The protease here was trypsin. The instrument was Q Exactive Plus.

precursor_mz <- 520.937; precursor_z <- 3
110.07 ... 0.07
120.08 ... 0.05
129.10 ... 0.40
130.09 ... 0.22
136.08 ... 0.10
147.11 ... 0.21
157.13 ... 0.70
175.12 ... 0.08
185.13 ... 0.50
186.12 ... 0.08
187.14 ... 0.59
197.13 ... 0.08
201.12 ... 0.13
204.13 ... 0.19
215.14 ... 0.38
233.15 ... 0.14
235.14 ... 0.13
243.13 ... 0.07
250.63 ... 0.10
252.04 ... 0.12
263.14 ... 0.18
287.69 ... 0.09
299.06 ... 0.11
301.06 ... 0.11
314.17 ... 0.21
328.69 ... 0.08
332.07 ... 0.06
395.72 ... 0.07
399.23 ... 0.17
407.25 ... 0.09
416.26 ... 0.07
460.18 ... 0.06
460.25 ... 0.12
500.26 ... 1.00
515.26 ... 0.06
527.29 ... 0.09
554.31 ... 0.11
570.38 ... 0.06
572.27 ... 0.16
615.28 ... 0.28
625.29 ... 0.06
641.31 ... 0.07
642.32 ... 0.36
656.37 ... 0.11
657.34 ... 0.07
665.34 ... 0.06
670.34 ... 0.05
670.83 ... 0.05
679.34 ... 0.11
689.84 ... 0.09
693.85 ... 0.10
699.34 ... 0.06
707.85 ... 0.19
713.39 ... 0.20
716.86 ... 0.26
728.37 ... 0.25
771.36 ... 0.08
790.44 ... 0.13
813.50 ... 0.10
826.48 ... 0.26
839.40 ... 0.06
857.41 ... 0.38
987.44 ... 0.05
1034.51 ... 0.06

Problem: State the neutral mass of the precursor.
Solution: It is 1559.789 Da, since (m/z − 1.00728) × 3 gives that value.

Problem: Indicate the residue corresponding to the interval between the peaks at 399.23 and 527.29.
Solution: Peak-to-peak difference 128.06; matches glutamine (Q), residue mass 128.06.

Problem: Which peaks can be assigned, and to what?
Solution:
- 129.10: y1-H2O
- 130.09: y1-NH3
- 147.11: y1
- 186.12: y2-H2O
- 201.12: y4-NH3++
- 204.13: y2
- 287.69: y5++
- 395.72: y7++
- 399.23: b3
- 460.25: y8++
- 515.26: precursor-NH3+++
- 527.29: b4
- 572.27: b9++
- 625.29: b5-NH3
- 642.32: b5
- 670.34: b11-H2O++
- 670.83: b11-NH3++
- 679.34: b11++
- 693.85: y12-H2O++
- 699.34: b12-NH3++
- 707.85: b12++
- 771.36: b6
- 790.44: y7
- 987.44: b8
- 1034.51: y9

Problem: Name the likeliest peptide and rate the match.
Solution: REIQDETDRITGK (0.99)